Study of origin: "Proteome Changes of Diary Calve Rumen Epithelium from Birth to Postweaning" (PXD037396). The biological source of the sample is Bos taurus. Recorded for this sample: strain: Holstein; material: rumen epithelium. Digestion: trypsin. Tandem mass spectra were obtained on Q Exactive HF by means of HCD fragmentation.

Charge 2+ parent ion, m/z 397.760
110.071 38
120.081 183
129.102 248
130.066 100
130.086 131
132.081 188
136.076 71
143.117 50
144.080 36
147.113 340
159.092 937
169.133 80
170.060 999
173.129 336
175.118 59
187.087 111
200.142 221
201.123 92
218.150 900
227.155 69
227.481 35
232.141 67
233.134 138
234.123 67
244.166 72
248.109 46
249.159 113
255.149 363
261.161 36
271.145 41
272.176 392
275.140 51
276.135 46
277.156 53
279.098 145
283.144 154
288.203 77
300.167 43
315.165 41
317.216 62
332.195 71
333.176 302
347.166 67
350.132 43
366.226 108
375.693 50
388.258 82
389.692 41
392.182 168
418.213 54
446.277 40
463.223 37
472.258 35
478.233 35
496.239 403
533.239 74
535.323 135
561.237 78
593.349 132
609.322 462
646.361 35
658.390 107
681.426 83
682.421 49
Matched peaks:
y1: 147.113
y2: 244.166
y7: 681.426
y1-18: 129.102
y1-17: 130.086
y4-17^2: 227.155
a2: 143.117
a3: 200.142
Sequence: IGGPLLPK
Assignment confidence: highly likely, 90%
Mods: none
Monoisotopic mass: 793.5062 Da
Explained intensity: 12%
Bond coverage: 3 of 7
Protein's organism: Bos taurus
Observed mass: 793.505 Da
Order taken from the database: G2-L6